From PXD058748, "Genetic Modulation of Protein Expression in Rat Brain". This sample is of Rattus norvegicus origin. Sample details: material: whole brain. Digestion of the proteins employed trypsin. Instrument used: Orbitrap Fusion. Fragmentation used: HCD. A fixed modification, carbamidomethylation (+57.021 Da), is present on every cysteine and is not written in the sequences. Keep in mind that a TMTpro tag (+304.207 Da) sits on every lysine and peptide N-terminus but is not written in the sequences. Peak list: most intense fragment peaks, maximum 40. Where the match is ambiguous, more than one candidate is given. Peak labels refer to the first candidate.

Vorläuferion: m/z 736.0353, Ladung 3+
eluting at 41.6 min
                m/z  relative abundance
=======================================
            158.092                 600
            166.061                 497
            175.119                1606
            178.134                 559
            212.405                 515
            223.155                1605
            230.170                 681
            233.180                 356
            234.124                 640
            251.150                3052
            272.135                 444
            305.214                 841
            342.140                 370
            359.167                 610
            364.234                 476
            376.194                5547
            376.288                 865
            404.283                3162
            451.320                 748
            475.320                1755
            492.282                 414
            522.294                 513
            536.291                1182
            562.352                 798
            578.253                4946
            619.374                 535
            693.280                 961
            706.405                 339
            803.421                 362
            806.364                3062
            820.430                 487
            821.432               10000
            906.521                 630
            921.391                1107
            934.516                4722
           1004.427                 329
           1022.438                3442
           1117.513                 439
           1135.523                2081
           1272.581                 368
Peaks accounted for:
- y1 +R, 175.119
- y3 +SN, 376.194
- y5 +SD, 578.253
- y6 +D, 693.280
- y7 +I, 806.364
- y8 +D, 921.391
- y9 +T, 1022.438
- y10 +L, 1135.523
- y11 +H, 1272.581
- b1 +V, 404.283
- b2 +A, 475.320
- b3 +S, 562.352
- b4 +G, 619.374
- b5 +S, 706.405
- b6 +D, 821.432
- b7 +L, 934.516
- b8^2+ +H, 536.291
- y1-17, 158.092
- y2-17, 272.135
- y3-17, 359.167
- y9-18, 1004.427
- y10-18, 1117.513
- b6-18, 803.421
- a1, 376.288
- a7, 906.521
- int LH-28, 223.155
- int LH, 251.150
- int LHL, 364.234
- tag ion, 305.214
Rank 1: VASGSDLHLTDIDSDSNR
How sure: almost certain
Mods: only the fixed ones
Monoisotopic mass: 2205.0834 Da
Intensity explained: 91%
Bond coverage: 15 of 17
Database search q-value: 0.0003
Species: Rattus norvegicus